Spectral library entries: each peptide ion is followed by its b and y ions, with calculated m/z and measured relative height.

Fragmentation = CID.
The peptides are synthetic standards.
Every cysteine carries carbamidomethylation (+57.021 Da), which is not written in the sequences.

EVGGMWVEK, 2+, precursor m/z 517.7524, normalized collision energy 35
{"mz": 561.303, "i": 100} [y4+]
{"mz": 403.697, "i": 53} [y7++]
{"mz": 806.387, "i": 49} [y7+]
{"mz": 375.186, "i": 35} [y6++]
{"mz": 375.224, "i": 35} [y3+]
{"mz": 276.155, "i": 27} [y2+]
{"mz": 692.344, "i": 26} [y5+]
{"mz": 229.118, "i": 8} [b2+]
{"mz": 749.365, "i": 7} [y6+]
{"mz": 888.392, "i": 3} [b8+]
{"mz": 346.675, "i": 3} [y5++]
{"mz": 453.231, "i": 3} [y8++]
{"mz": 660.281, "i": 3} [b6+]
{"mz": 147.113, "i": 3} [y1+]
{"mz": 474.202, "i": 2} [b5+]
{"mz": 759.349, "i": 1} [b7+]
{"mz": 905.455, "i": 1} [y8+]
{"mz": 286.140, "i": 1} [b3+]
{"mz": 343.161, "i": 1} [b4+]
{"mz": 281.155, "i": 1} [y4++]

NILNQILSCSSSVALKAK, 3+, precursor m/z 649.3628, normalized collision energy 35
{"mz": 859.977, "i": 100} [y16++]
{"mz": 803.435, "i": 38} [y15++]
{"mz": 803.499, "i": 38} [y8+]
{"mz": 228.134, "i": 6} [b2+]
{"mz": 625.842, "i": 5} [y12++]
{"mz": 682.384, "i": 5} [y13++]
{"mz": 341.218, "i": 4} [b3+]
{"mz": 569.300, "i": 3} [y11++]
{"mz": 746.414, "i": 3} [y14++]
{"mz": 583.320, "i": 2} [b5+]
{"mz": 809.488, "i": 1} [b7+]
{"mz": 864.969, "i": 1} [b16++]
{"mz": 629.434, "i": 1} [y6+]
{"mz": 916.519, "i": 1} [y17++]
{"mz": 900.488, "i": 1} [b17++]
{"mz": 530.366, "i": 1} [y5+]
{"mz": 696.404, "i": 1} [b6+]
{"mz": 525.784, "i": 1} [y10++]
{"mz": 890.531, "i": 1} [y9+]
{"mz": 716.466, "i": 1} [y7+]
{"mz": 445.769, "i": 1} [y9++]
{"mz": 346.245, "i": 1} [y3+]
{"mz": 459.329, "i": 1} [y4+]
{"mz": 402.253, "i": 1} [y8++]
{"mz": 896.520, "i": 1} [b8+]
{"mz": 1137.593, "i": 1} [y11+]
{"mz": 315.221, "i": 1} [y6++]
{"mz": 1050.561, "i": 1} [y10+]
{"mz": 230.168, "i": 1} [y4++]
{"mz": 1056.551, "i": 1} [b9+]
{"mz": 218.150, "i": 1} [y2+]
{"mz": 1250.677, "i": 1} [y12+]
{"mz": 1143.583, "i": 1} [b10+]
{"mz": 1363.761, "i": 1} [y13+]
{"mz": 1317.647, "i": 1} [b12+]
{"mz": 1487.752, "i": 1} [b14+]
{"mz": 1230.615, "i": 1} [b11+]
{"mz": 1600.836, "i": 1} [b15+]
{"mz": 1491.820, "i": 1} [y14+]

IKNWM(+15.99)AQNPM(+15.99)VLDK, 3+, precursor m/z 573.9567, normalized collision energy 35
{"mz": 718.380, "i": 100} [y6+]
{"mz": 760.381, "i": 94} [b6+]
{"mz": 729.865, "i": 64} [b12++]
{"mz": 739.842, "i": 54} [y12++]
{"mz": 832.423, "i": 49} [y7+]
{"mz": 359.694, "i": 41} [y6++]
{"mz": 444.723, "i": 26} [b7++]
{"mz": 589.781, "i": 23} [y10++]
{"mz": 516.263, "i": 22} [y9++]
{"mz": 787.379, "i": 20} [b13++]
{"mz": 474.292, "i": 19} [y4+]
{"mz": 542.309, "i": 19} [b4+]
{"mz": 673.323, "i": 19} [b11++]
{"mz": 689.344, "i": 18} [b5+]
{"mz": 1002.483, "i": 17} [b8+]
{"mz": 375.224, "i": 12} [y3+]
{"mz": 356.229, "i": 12} [b3+]
{"mz": 803.889, "i": 10} [y13++]
{"mz": 262.140, "i": 10} [y2+]
{"mz": 888.440, "i": 9} [b7+]
{"mz": 242.186, "i": 7} [b2+]
{"mz": 345.176, "i": 5} [b5++]
{"mz": 621.328, "i": 5} [y5+]
{"mz": 623.789, "i": 5} [b10++]
{"mz": 960.482, "i": 4} [y8+]
{"mz": 311.167, "i": 2} [y5++]
{"mz": 682.820, "i": 2} [y11++]
{"mz": 1031.519, "i": 2} [y9+]
{"mz": 1178.554, "i": 1} [y10+]
{"mz": 271.658, "i": 1} [b4++]
{"mz": 178.618, "i": 1} [b3++]
{"mz": 1364.634, "i": 1} [y11+]
{"mz": 1099.535, "i": 1} [b9+]

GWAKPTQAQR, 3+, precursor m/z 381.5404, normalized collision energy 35
{"mz": 450.257, "i": 100} [y8++]
{"mz": 244.108, "i": 23} [b2+]
{"mz": 414.738, "i": 7} [y7++]
{"mz": 374.215, "i": 6} [y3+]
{"mz": 700.374, "i": 3} [y6+]
{"mz": 187.611, "i": 2} [y3++]
{"mz": 315.145, "i": 2} [b3+]
{"mz": 303.178, "i": 1} [y2+]
{"mz": 350.690, "i": 1} [y6++]
{"mz": 641.341, "i": 1} [b6+]
{"mz": 321.174, "i": 1} [b6++]
{"mz": 502.273, "i": 1} [y4+]
{"mz": 175.119, "i": 1} [y1+]
{"mz": 543.296, "i": 1} [y9++]
{"mz": 443.240, "i": 1} [b4+]
{"mz": 251.640, "i": 1} [y4++]
{"mz": 769.399, "i": 1} [b7+]
{"mz": 302.164, "i": 1} [y5++]
{"mz": 603.321, "i": 1} [y5+]
{"mz": 540.293, "i": 1} [b5+]
{"mz": 222.124, "i": 1} [b4++]
{"mz": 840.436, "i": 1} [b8+]
{"mz": 152.092, "i": 1} [y2++]
{"mz": 828.469, "i": 1} [y7+]
{"mz": 899.506, "i": 1} [y8+]

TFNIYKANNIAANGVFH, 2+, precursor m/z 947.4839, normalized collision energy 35
{"mz": 1127.559, "i": 100} [y11+]
{"mz": 715.352, "i": 72} [y7+]
{"mz": 1255.654, "i": 64} [y12+]
{"mz": 1418.718, "i": 58} [y13+]
{"mz": 1056.522, "i": 53} [y10+]
{"mz": 644.315, "i": 40} [y6+]
{"mz": 1591.823, "i": 39} [b15+]
{"mz": 823.426, "i": 38} [y15++]
{"mz": 1738.891, "i": 35} [b16+]
{"mz": 1179.616, "i": 31} [b10+]
{"mz": 838.446, "i": 31} [b7+]
{"mz": 746.881, "i": 31} [b14++]
{"mz": 1250.653, "i": 27} [b11+]
{"mz": 303.145, "i": 24} [y2+]
{"mz": 573.278, "i": 24} [y5+]
{"mz": 476.250, "i": 21} [b4+]
{"mz": 709.862, "i": 20} [y13++]
{"mz": 828.436, "i": 20} [y8+]
{"mz": 459.235, "i": 19} [y4+]
{"mz": 1321.690, "i": 19} [b12+]
{"mz": 363.166, "i": 17} [b3+]
{"mz": 1066.532, "i": 15} [b9+]
{"mz": 639.314, "i": 15} [b5+]
{"mz": 1435.733, "i": 14} [b13+]
{"mz": 766.404, "i": 14} [y14++]
{"mz": 896.960, "i": 9} [y16++]
{"mz": 767.409, "i": 8} [b6+]
{"mz": 796.415, "i": 7} [b15++]
{"mz": 628.331, "i": 6} [y12++]
{"mz": 869.949, "i": 5} [b16++]
{"mz": 1531.802, "i": 4} [y14+]
{"mz": 1492.754, "i": 4} [b14+]
{"mz": 952.489, "i": 4} [b8+]
{"mz": 590.311, "i": 3} [b10++]
{"mz": 718.370, "i": 2} [b13++]
{"mz": 402.214, "i": 2} [y3+]
{"mz": 1645.844, "i": 2} [y15+]
{"mz": 661.349, "i": 2} [b12++]
{"mz": 564.283, "i": 1} [y11++]

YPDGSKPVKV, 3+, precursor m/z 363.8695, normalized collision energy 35
{"mz": 463.769, "i": 100} [y9++]
{"mz": 357.729, "i": 14} [y7++]
{"mz": 415.243, "i": 12} [y8++]
{"mz": 442.302, "i": 9} [y4+]
{"mz": 486.761, "i": 7} [b9++]
{"mz": 221.655, "i": 7} [y4++]
{"mz": 324.653, "i": 4} [b6++]
{"mz": 261.123, "i": 2} [b2+]
{"mz": 376.150, "i": 2} [b3+]
{"mz": 520.204, "i": 2} [b5+]
{"mz": 648.299, "i": 2} [b6+]
{"mz": 246.181, "i": 1} [y2+]
{"mz": 433.172, "i": 1} [b4+]
{"mz": 714.451, "i": 1} [y7+]
{"mz": 345.250, "i": 1} [y3+]
{"mz": 118.086, "i": 1} [y1+]
{"mz": 329.218, "i": 1} [y6++]
{"mz": 422.714, "i": 1} [b8++]
{"mz": 373.179, "i": 1} [b7++]
{"mz": 844.420, "i": 1} [b8+]
{"mz": 829.478, "i": 1} [y8+]
{"mz": 285.702, "i": 1} [y5++]
{"mz": 570.397, "i": 1} [y5+]
{"mz": 173.128, "i": 1} [y3++]
{"mz": 657.429, "i": 1} [y6+]
{"mz": 745.352, "i": 1} [b7+]